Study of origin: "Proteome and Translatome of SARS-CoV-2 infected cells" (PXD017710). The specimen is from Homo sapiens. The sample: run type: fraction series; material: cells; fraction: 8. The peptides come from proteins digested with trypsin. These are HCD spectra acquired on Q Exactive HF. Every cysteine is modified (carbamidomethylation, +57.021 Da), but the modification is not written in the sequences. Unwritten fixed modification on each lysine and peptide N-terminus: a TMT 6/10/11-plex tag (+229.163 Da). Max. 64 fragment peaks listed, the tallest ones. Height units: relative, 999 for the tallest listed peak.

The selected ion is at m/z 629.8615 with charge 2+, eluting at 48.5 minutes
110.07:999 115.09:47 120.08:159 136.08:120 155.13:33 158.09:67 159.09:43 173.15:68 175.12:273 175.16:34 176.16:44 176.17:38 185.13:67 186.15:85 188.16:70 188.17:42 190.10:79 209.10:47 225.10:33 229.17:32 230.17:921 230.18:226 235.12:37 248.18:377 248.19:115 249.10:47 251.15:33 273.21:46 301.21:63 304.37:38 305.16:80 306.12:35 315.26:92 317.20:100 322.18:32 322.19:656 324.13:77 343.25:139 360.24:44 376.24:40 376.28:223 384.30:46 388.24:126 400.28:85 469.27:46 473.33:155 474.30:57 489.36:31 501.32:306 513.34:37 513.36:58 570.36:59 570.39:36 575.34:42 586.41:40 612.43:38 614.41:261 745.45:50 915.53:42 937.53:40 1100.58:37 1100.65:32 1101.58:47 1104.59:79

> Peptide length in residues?
It contains 9 residues.

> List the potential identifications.
SALLHADFR - 0.99

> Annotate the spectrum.
175.12 y1
322.19 y2
317.20 b1
388.24 b2
501.32 b3
614.41 b4
376.24 b5++
937.53 b7
469.27 b7++
158.09 y1-NH3
305.16 y2-NH3
360.24 a2
473.33 a3
586.41 a4
185.13 internal-AL
209.10 internal-HA
251.15 internal-LH
324.13 internal-HAD
110.07 imm H
120.08 imm F
230.17 whole tag